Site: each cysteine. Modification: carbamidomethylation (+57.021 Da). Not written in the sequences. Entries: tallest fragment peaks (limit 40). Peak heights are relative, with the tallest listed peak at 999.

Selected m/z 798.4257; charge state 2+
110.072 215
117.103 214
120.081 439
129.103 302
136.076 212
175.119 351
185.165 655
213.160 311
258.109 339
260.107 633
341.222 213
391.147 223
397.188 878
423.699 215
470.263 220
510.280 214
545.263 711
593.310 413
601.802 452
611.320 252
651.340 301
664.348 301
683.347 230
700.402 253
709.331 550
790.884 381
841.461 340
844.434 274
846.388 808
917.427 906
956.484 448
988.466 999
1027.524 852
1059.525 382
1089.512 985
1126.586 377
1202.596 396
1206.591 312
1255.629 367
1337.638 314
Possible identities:
1) VIQEVADTYAFIAR [0.99]
Mods: none | Elemental formula: C73H114N18O22 | Calculated monoisotopic mass: 1594.8355 Da | Matched intensity: 29% | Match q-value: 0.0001 | Protein: Prolyl endopeptidase isoform X1 (prep, A0AC58I311) | Residues: 688-701
Peak assignments:
| m/z | ion |
|---|---|
| 120.081 | F immonium |
| 136.076 | Y immonium |
| 175.119 | y1 |
| 185.165 | a2 |
| 213.160 | b2 |
| 341.222 | b3 |
| 470.263 | b4 |
| 683.347 | y12-H2O(2+) |
| 841.461 | y7 |
| 956.484 | y8 |
| 1027.524 | y9 |
| 1126.586 | y10 |
| 1255.629 | y11 |

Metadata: This sample is of Danio rerio origin. Experimental condition: material: gastrointestinal tract. Protein digestion was performed with trypsin. How were the spectra acquired? On Q Exactive HF, using HCD.